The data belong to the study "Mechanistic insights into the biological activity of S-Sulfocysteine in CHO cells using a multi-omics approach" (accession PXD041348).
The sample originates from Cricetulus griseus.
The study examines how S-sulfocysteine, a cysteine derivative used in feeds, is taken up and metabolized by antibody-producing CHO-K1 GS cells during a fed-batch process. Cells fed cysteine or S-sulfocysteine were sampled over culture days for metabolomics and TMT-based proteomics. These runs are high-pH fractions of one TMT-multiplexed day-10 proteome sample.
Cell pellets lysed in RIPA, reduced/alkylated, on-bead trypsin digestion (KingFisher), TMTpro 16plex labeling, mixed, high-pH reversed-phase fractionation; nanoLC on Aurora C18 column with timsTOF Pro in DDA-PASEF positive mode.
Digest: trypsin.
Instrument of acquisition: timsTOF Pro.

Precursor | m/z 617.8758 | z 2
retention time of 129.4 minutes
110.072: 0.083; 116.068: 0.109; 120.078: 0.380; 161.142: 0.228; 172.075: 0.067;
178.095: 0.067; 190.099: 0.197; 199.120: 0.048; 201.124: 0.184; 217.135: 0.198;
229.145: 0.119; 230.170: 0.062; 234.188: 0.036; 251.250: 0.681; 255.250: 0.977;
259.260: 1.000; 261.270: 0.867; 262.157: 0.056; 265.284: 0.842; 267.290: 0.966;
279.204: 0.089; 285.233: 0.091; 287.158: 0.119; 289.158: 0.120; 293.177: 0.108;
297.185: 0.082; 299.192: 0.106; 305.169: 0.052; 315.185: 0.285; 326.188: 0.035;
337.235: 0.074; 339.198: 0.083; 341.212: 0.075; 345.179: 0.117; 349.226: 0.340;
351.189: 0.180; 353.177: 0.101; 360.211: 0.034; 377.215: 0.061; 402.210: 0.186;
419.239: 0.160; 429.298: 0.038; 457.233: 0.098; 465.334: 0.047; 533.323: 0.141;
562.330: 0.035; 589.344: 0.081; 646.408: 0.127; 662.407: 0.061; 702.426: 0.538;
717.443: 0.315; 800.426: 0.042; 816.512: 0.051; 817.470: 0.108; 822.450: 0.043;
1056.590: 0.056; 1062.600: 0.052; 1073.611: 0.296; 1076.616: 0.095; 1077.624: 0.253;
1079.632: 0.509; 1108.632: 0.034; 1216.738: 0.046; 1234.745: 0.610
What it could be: {"(+304.21)-LDLAVPFR": "high"}
Peptide ends: one end was not made by the enzyme
Residues whose order the peaks leave open: L1-D2, P6-R8
Peak labels:
parent	1234.745
y(6)	702.426
imm. F	120.078
b(4)	717.443
y(3)-NH3	402.210
y(3)	419.239
b(2)	533.323
b(3)	646.408
y(5)	589.344
b(5)	816.512
y(7)-NH3	800.426